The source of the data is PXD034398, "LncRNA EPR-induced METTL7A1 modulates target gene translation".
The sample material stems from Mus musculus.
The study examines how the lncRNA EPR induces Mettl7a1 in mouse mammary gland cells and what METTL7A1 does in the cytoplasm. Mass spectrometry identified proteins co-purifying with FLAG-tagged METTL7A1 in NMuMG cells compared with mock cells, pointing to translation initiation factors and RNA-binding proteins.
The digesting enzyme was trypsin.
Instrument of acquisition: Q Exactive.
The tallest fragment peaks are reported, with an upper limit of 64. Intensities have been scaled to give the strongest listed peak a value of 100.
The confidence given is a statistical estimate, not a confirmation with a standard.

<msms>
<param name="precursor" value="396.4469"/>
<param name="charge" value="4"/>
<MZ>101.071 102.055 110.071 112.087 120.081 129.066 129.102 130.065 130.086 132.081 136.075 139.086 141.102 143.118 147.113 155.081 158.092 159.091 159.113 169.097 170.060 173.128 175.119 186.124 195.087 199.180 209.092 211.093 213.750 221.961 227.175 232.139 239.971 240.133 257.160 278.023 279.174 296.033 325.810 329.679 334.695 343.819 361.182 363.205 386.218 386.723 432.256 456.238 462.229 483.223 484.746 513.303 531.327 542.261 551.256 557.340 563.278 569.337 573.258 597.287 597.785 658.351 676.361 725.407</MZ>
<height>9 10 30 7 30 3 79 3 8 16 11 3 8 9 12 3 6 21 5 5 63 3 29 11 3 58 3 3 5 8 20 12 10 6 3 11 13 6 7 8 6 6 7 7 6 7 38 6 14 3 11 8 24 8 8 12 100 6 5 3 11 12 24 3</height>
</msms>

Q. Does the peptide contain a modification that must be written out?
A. The answer is no.

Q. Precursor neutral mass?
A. The m/z less the proton mass (1.00728), all multiplied by 4, is 1581.758 Da.

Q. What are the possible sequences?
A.
  WGKQDGGEGHVGTVR (very high)

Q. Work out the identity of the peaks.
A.
  175.12 y1
  432.26 y4
  531.33 y5
  334.70 y6 2+
  725.41 y7
  363.21 y7 2+
  456.24 y9 2+
  484.75 y10 2+
  542.26 y11 2+
  158.09 y1-NH3
  257.16 y2-NH3
  597.79 y12-NH3 2+
  597.29 b5-H2O
  101.07 immonium Q
  102.06 immonium E
  110.07 immonium H
  112.09 immonium R-NH3
  159.09 immonium W

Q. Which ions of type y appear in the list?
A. y1, y4, y5, y6, y7, y9, y10 and y11.

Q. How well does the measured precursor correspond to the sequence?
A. Error in ppm: -4.0 (calculated m/z 396.4485).

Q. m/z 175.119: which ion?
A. For m/z 175.119, the assignment is y1: the last residue (R), charge 1+.